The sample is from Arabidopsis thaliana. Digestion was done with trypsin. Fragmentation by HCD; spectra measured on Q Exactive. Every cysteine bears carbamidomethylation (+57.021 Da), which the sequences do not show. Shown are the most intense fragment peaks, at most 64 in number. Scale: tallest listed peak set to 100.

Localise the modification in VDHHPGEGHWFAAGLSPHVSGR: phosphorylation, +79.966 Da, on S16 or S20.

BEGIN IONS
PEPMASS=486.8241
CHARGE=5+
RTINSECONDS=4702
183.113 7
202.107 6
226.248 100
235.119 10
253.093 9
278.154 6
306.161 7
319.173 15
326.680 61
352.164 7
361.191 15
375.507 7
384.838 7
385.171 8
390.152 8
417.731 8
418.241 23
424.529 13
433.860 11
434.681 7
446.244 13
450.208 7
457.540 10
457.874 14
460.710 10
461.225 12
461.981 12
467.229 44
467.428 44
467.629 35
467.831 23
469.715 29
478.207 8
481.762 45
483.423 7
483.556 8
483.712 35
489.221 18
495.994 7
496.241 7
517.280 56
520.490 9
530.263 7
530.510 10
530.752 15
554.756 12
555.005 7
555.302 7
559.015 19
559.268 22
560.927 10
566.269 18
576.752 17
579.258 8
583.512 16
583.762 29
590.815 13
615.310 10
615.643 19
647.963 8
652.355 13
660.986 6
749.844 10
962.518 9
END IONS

With the modification on S16 there is a fit to y3+ at 319.173, y6++ at 326.680 and y4+ at 418.241; with it on S20 there is not. Modified at S16: VDHHPGEGHWFAAGLS[Phospho]PHVSGR.

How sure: 0.99
Annotation:
- 326.680: y6++
- 517.280: y11-H3PO4++
- 481.762: y10-H3PO4++
- 467.229: parent-H3PO4^5
- 467.428: parent-H3PO4^5 isotope
- 483.712: b9++
- 467.629: parent-H3PO4^5 2nd isotope
- 418.241: y4+
- 467.831: parent-H3PO4^5 3rd isotope
- 489.221: b4+
- 566.269: y11++
- 576.752: b10++
- 319.173: y3+
- 530.752: y10++
- 361.191: y7-H3PO4++
- 457.874: b12+++ isotope
- 590.815: y12-H3PO4++
- 652.355: y6+
- 446.244: y9-H3PO4++
- 461.225: a4+
- 433.860: b11+++
- 235.119: int. HP
- 457.540: b12+++
- 962.518: y10-H3PO4+
- 253.093: int. DH
- 647.963: y18+++
- 417.731: y8-H3PO4++
- 385.171: b10+++ isotope
- 478.207: int. PGEGH
- 390.152: int. DHH
- 352.164: b3+
- 483.423: parent-NH3^5
- 555.302: y5+
- 384.838: b10+++
- 278.154: y5++